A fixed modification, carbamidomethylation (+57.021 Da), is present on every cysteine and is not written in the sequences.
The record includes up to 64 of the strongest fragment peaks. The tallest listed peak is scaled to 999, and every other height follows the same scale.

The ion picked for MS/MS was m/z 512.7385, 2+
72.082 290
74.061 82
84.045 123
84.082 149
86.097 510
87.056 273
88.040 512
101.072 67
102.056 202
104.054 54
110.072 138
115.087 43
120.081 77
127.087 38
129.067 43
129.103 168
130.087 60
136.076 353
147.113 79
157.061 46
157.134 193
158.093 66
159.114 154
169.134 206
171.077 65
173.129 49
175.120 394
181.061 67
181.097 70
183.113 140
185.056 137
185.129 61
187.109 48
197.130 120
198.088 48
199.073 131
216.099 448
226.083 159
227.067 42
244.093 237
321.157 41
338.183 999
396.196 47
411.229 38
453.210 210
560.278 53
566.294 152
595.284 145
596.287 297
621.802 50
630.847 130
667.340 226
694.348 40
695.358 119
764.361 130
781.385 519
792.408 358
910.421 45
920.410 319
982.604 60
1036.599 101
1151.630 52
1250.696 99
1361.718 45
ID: NENTLDYR
Confidence: 0.50
Other contenders: NENTIDYR (prob. 0.50)
Measured neutral mass: 1023.462 Da
Ions assigned for the leading candidate: 338.183 = y2 | 781.385 = y6 | 88.040 = imm D | 86.097 = imm L/I | 216.099 = a2 | 175.120 = y1 | 136.076 = imm Y | 87.056 = a1 | 244.093 = b2 | 667.340 = y5 | 453.210 = y3 | 102.056 = imm E | 226.083 = b2-H2O | 566.294 = y4 | 764.361 = y6-NH3 | 84.045 = imm E-H2O | 74.061 = imm T | 158.093 = y1-NH3 | 910.421 = y7 | 227.067 = b2-NH3 | 321.157 = y2-NH3

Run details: Derived from Enterobacter cloacae. Sample conditions: strain: ATCC 23355; material: cell lysate; extract: streptavidin enrichment of click-labelled proteins. The digestion used trypsin. Acquired on Q Exactive Plus. Fragment m/z values are singly charged equivalents where a charge could be assigned, and as recorded otherwise.